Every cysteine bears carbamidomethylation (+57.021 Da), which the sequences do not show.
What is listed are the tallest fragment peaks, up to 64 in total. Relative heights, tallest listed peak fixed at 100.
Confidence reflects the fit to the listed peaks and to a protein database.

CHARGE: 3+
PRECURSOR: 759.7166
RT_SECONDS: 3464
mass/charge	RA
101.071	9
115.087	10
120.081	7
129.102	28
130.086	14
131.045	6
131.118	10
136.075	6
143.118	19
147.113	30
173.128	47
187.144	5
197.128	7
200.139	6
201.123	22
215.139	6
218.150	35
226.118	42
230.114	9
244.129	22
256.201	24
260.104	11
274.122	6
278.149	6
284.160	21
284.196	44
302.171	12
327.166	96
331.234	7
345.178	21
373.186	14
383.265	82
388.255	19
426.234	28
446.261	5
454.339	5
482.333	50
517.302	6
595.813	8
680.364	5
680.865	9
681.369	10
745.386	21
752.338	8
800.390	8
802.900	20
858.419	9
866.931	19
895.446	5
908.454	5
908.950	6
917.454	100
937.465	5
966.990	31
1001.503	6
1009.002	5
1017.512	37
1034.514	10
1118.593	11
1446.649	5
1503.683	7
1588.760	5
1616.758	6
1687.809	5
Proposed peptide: (carb)-SITVTQDEGIRPSTTMEGLAK, 99%
PTMs: carbamylation on the N-terminus; Molecular formula: C94H161N27O36S; Calculated mass: 2276.1318 Da; Error: -1.7 ppm; Explained intensity: 64%; Cleavages seen: 16 of 20; Organism: Homo sapiens; Measured neutral mass: 2276.128 Da
Peak labels:
| m/z | ion |
|---|---|
| 917.454 | y17^2 |
| 327.166 | b3-H2O |
| 226.118 | b2-H2O |
| 1017.512 | y19^2 |
| 218.150 | y2 |
| 966.990 | y18^2 |
| 147.113 | y1 |
| 129.102 | y1-H2O |
| 426.234 | b4-H2O |
| 244.129 | b2 |
| 201.123 | y2-NH3 |
| 345.178 | b3 |
| 745.386 | y14^2 |
| 284.160 | int(TVT-H2O) |
| 802.900 | y15^2 |
| 388.255 | y4 |
| 866.931 | y16^2 |
| 130.086 | y1-NH3 |
| 302.171 | int(TVT) |
| 681.369 | y13^2+i |
| 1034.514 | y10 |
| 680.865 | y13^2 |
| 858.419 | y16-NH3^2 |
| 230.114 | int(TQ) |
| 101.071 | imm. Q |
| 595.813 | y11^2 |
| 331.234 | y3 |
| 197.128 | int(IT-H2O) |
| 908.950 | y17-H2O^2+i |
| 200.139 | y2-H2O |
| 215.139 | int(IT) |
| 131.045 | b1 |
| 517.302 | y5 |
| 1009.002 | y19-NH3^2 |
| 937.465 | y9 |
| 187.144 | int(IT-CO) |
| 908.454 | y17-H2O^2 |

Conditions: Organism: Homo sapiens. Recorded for this sample: material: liver tissue; method: LC-MS/MS, Q Exactive HF. Enzyme: trypsin. Peptide fragmentation: HCD.